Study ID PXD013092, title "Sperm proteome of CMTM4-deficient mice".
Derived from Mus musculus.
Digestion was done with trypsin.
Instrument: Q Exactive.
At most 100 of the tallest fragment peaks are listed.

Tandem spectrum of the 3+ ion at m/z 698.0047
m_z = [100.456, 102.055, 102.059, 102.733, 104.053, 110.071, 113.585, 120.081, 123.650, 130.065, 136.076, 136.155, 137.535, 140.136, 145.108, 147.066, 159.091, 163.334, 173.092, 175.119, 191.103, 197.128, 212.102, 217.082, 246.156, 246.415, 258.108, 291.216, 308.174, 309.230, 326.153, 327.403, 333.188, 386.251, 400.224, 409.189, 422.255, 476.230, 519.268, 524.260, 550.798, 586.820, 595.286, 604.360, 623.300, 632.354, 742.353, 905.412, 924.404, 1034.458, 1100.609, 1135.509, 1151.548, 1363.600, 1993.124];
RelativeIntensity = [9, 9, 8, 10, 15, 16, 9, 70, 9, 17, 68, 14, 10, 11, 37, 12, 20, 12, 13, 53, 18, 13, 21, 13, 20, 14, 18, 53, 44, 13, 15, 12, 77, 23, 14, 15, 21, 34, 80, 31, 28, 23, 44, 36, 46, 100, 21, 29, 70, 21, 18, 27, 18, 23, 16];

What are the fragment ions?
175.119 y(1) | 333.188 y(3) | 595.286 y(5) | 742.353 y(6) | 905.412 y(7) | 1034.458 y(8) | 1135.509 y(9) | 1363.600 y(11) | 308.174 b(1) | 519.268 b(3) | 632.354 b(4) | 604.360 a(4) | 212.102 internal-PN | 326.153 internal-PPM | 102.055 imm. E | 104.053 imm. M | 120.081 imm. F | 136.076 imm. Y | 145.108 intact tag

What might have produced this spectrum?
1) [+144.1021]-YPNIPPMTEYFFDGTR, 0.99

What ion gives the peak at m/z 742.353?
m/z 742.353 is assigned as y(6), that is, the last 6 residues (FFDGTR), charge 1+.

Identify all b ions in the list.
b1, b3 and b4.

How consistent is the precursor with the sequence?
We calculate m/z 698.0037, so the error is +1.4 ppm.

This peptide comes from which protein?
Cilia- and flagella-associated protein 65 (Cfap65, Q3V0B4), residues 555 to 570.